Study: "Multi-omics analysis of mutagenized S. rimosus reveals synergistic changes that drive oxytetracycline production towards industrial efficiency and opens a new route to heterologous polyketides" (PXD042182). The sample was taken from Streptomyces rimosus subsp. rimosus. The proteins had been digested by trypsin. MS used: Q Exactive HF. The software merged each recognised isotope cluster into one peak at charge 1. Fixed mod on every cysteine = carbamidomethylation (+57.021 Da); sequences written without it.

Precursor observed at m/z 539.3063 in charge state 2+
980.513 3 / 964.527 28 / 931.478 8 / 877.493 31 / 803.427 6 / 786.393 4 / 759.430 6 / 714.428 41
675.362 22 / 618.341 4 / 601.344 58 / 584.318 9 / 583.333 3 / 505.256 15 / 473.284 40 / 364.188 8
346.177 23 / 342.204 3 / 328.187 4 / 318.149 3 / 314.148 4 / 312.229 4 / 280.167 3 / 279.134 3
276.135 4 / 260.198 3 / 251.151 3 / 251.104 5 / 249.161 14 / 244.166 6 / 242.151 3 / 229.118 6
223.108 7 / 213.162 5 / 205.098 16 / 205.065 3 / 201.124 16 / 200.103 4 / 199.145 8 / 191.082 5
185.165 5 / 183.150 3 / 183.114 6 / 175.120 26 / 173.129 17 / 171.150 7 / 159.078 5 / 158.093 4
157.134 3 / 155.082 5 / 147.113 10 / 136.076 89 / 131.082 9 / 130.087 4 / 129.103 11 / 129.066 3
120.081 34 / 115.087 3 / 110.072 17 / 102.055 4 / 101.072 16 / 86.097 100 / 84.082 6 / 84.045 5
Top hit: LSYLQGQLR, secure
Modified residues: none
Chemical formula: C48H80N14O14
Precursor error: +0.2 ppm
Explained intensity: 64%
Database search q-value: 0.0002
From protein: Peptide chain release factor 2 (prfB, A0ABY3Z5C9)
Position in protein: 70-78
Taxon: Streptomyces rimosus
Peaks accounted for: imm. Q-NH3 (84.05); imm. L/I (86.10); imm. Q (101.07); imm. Y (136.08); y1-NH3+ (158.09); a2+ (173.13); y1+ (175.12); b2-H2O+ (183.11); b2+ (201.12); SY-CO internal (223.11); LQ internal (242.15); SY internal (251.10); QGQ internal (314.15); b3-H2O+ (346.18); b3+ (364.19); y4+ (473.28); y5-NH3+ (584.32); y5+ (601.34); y6+ (714.43); y7+ (877.49); y8+ (964.53)